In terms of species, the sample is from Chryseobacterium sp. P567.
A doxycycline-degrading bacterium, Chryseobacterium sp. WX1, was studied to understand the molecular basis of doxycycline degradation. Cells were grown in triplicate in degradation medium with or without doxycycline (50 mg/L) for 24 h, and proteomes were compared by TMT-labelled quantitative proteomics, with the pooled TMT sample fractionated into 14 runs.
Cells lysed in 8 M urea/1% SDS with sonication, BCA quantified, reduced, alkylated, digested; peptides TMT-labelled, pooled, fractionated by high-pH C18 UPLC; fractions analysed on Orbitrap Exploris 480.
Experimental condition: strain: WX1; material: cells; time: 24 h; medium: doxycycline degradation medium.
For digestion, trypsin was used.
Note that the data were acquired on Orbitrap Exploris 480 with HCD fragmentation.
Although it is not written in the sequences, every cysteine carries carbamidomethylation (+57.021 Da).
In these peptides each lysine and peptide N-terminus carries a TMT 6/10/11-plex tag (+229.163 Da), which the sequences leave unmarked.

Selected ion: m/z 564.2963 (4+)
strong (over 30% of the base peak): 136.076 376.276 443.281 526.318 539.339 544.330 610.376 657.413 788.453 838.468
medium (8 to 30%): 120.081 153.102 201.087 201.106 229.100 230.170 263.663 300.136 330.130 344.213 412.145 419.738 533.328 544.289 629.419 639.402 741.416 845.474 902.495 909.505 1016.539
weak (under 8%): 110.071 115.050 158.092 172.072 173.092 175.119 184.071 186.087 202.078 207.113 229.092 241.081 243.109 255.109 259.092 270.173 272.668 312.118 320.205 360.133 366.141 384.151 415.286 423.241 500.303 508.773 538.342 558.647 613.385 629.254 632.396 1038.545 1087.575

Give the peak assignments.
y1 +K 376.276, y2 +Y 539.339, y2++ 270.173, y3 +A 610.376, y4 +M 741.416, y5 +P 838.468, y5++ 419.738, y6 +A 909.505, y7 +E 1038.545, b1 +N 344.213, b2 +V 443.281, b3 +T 544.330, b4 +L 657.413, b5 +M 788.453, b6 +G 845.474, b7 +G 902.495, b8 +N 1016.539, b9 +A 1087.575, b3-H2O 526.318, b4-H2O 639.402, a2 415.286, a4 629.419, internal GG 115.050, internal NA-CO 158.092, internal GN 172.072, internal AE-CO 173.092, internal NA 186.087, internal AE 201.087, internal PM-CO 201.106, internal GGN 229.092, internal PM 229.100, internal EE-H2O 241.081, internal GNA 243.109, internal EE 259.092, internal APM 300.136, internal AEE-H2O 312.118, internal AEE 330.130, internal MGGN 360.133, imm(Y) 136.076, intact tag 230.170

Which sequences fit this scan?
NVTLMGGNAEEAPMAYK
Match confidence: firm
Not ruled out: n/a

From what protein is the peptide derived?
3'-phosphate/5'-hydroxy nucleic acid ligase (EG352_13880, A0AAD1DWZ7, Chryseobacterium indologenes), residues 419 to 435 (shared; other genes: 2).

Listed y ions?
y1, y2, y3, y4, y5, y6 and y7.